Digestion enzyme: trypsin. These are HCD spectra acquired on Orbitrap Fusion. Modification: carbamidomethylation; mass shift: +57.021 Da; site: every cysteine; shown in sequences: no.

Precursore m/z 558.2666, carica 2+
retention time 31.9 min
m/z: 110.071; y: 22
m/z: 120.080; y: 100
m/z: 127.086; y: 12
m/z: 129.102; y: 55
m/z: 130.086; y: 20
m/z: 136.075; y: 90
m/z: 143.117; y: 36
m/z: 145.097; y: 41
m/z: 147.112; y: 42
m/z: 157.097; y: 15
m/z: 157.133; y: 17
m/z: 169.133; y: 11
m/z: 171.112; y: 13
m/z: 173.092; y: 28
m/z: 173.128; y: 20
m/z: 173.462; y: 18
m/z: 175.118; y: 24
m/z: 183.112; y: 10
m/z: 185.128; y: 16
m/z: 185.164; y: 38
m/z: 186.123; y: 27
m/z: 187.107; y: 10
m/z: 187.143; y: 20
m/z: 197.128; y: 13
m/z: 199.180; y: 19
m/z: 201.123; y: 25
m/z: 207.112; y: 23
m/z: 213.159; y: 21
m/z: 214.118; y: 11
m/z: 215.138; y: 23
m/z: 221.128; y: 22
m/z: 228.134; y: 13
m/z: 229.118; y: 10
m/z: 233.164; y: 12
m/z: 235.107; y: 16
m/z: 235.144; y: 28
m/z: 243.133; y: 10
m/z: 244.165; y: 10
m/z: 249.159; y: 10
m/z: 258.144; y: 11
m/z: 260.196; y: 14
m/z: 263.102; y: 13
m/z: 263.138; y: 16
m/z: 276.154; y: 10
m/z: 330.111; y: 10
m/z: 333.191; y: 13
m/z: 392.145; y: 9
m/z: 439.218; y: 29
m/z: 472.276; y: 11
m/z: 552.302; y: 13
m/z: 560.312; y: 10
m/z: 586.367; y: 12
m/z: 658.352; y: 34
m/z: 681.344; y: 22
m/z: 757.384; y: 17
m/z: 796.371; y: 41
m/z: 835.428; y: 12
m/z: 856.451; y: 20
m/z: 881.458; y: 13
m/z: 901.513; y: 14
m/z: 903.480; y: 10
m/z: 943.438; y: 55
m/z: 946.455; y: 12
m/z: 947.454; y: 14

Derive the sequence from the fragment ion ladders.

The precursor has m/z 558.2666 and charge 2+, which gives a neutral mass of 1114.519 Da.

Starting from water plus a proton (19.018), the y series reads from the C-terminus:
y1 147.112: +128.094 = K
y2 276.154: +129.042 = E
y3 439.218: +163.064 = Y
y4 552.302: +113.084 = L/I
y5 681.344: +129.042 = E
y6 796.371: +115.027 = D
y7 943.438: +147.067 = F
Delta (MH+ - last y): 172.09 = maybe A + T; order not shown

From these steps alone: [172.09]FDELYEK. L is written for L/I.

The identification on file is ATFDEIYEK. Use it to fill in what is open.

172.09 Da is AT, whose residues add up to 172.085.
Calculated mass 1114.518 Da; observed 1114.519 Da.

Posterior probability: 0.99
Fragment ions: 120.080 is F immonium, 129.102 is y1-H2O, 130.086 is y1-NH3, 136.075 is Y immonium, 145.097 is a2, 147.112 is y1, 173.092 is b2, 258.144 is y2-H2O, 276.154 is y2, 392.145 is int FDE, 439.218 is y3, 552.302 is y4, 681.344 is y5, 796.371 is y6, 943.438 is y7